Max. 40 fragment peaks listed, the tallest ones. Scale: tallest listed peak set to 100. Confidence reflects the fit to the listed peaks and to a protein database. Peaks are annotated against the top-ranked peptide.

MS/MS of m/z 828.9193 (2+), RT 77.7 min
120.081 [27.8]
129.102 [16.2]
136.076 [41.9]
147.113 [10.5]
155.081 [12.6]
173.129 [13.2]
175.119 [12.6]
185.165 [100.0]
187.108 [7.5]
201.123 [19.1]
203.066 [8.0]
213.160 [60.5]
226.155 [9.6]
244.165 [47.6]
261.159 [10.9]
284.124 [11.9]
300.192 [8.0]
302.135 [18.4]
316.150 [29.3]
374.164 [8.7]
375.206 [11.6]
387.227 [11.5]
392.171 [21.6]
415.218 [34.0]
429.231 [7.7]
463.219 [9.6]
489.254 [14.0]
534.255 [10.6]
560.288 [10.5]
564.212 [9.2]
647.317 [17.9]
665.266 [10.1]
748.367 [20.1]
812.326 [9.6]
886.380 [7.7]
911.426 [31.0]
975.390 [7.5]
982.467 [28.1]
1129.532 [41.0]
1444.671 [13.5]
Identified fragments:
147.113 y1 +K
244.165 y2 +P
375.206 y3 +M
489.254 y4 +N
560.288 y5 +A
647.317 y6 +S
748.367 y7 +T
911.426 y8 +Y
982.467 y9 +A
1129.532 y10 +F
1444.671 y13 +SDI
213.160 b2 +IV
300.192 b3 +S
415.218 b4 +D
129.102 y1-H2O
226.155 y2-H2O
185.165 a2
187.108 int. VS
203.066 int. SD
261.159 int. IF
284.124 int. VSD-H2O
302.135 int. VSD
316.150 int. SDI
374.164 int. TSAN
463.219 int. SDIF
120.081 imm(F)
136.076 imm(Y)
Ranked matches:
1. IVSDIFAYTSANMPK (prob. 0.99)
Modified residues: none
Elemental formula: C75H117N17O23S
Mass error: +0.7 ppm
Explained intensity: 81%
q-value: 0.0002
Residues the ladder does not order: I1-V2

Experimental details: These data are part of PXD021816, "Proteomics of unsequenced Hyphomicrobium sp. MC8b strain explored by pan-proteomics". Sample species: Hyphomicrobium sp. MC8b. Conditions of this sample: strain: MC8b; material: cells; medium: mineral minimal medium; time: exponential phase; genome: PRJEB40967. Enzyme used for proteolysis: trypsin. Spectrometer: Q Exactive HF.